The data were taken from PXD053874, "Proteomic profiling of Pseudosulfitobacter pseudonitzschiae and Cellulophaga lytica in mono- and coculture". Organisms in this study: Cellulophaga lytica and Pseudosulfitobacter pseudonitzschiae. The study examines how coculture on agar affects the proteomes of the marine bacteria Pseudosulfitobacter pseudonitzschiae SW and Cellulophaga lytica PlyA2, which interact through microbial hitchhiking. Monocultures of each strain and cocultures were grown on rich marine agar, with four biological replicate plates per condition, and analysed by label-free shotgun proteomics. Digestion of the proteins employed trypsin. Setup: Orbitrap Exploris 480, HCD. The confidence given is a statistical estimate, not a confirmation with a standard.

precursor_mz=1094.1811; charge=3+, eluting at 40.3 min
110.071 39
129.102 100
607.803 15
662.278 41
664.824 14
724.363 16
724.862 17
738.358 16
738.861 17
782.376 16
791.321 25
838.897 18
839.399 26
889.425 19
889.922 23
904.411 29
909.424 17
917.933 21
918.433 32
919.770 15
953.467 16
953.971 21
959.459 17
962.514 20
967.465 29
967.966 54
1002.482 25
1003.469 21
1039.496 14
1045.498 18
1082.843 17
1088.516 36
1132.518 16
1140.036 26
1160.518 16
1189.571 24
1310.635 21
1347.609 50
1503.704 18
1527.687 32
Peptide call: KVTMQNLFHDGGFSNTGVSQEVIEHFTEE - fairly confident, 90%
PTMs: none; Formula: C143H214N38O49S; Mass error: +2.2 ppm; Cleavages seen: 13 of 28; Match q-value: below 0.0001; Protein: Enoyl-[acyl-carrier-protein] reductase [NADH] (Celly_3288, F0RF88); Taxon: Cellulophaga lytica; Precursor neutral mass: 3279.521 Da; Order taken from the database: K1-F8, H9-D10, S14-N15, S19-Q20, H25-E29
Peak labels: 662.278 (y5) | 791.321 (y6) | 904.411 (y7) | 1003.469 (y8) | 1132.518 (y9) | 1347.609 (y11) | 1503.704 (y13) | 962.514 (b8) | 607.803 (b10++) | 664.824 (b12++) | 738.358 (b13++) | 838.897 (b15++) | 889.425 (b16++) | 917.933 (b17++) | 967.465 (b18++) | 1310.635 (b12-H2O) | 909.424 (b17-NH3++) | 110.071 (immonium H) | 738.861 (b13++ 13C) | 839.399 (b15++ 13C) | 889.922 (b16++ 13C) | 918.433 (b17++ 13C) | 967.966 (b18++ 13C)